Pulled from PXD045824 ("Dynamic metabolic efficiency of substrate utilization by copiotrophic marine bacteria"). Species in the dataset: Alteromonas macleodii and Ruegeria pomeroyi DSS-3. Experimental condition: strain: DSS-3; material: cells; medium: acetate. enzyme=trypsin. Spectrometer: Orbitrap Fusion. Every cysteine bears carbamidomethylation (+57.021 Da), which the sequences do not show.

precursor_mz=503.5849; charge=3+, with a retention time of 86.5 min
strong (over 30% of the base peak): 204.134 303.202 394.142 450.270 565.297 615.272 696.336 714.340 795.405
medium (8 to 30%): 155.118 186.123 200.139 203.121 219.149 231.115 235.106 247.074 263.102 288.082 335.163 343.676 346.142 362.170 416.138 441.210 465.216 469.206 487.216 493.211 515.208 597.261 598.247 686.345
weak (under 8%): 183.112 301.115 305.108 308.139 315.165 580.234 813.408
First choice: AKDGDQVVMDFVGK
Chance of being right: 99%
Modifications: none; Monoisotopic mass: 1507.7341 Da; Error: -0.8 ppm; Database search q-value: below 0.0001; Protein's organism: Ruegeria pomeroyi; Observed mass: 1507.733 Da
Ions assigned: 204.134 -> y2, 303.202 -> y3, 450.270 -> y4, 565.297 -> y5, 696.336 -> y6, 795.405 -> y7, 200.139 -> b2, 315.165 -> b3, 487.216 -> b5, 615.272 -> b6, 308.139 -> b6++, 714.340 -> b7, 813.408 -> b8, 186.123 -> y2-H2O, 183.112 -> b2-NH3, 469.206 -> b5-H2O, 235.106 -> b5-H2O++, 597.261 -> b6-H2O, 598.247 -> b6-NH3, 686.345 -> a7, 203.121 -> int. VM-CO, 231.115 -> int. VM, 247.074 -> int. MD, 263.102 -> int. DF, 288.082 -> int. DGD, 301.115 -> int. GDQ, 346.142 -> int. VMD, 362.170 -> int. DFV, 394.142 -> int. MDF, 416.138 -> int. DGDQ, 493.211 -> int. VMDF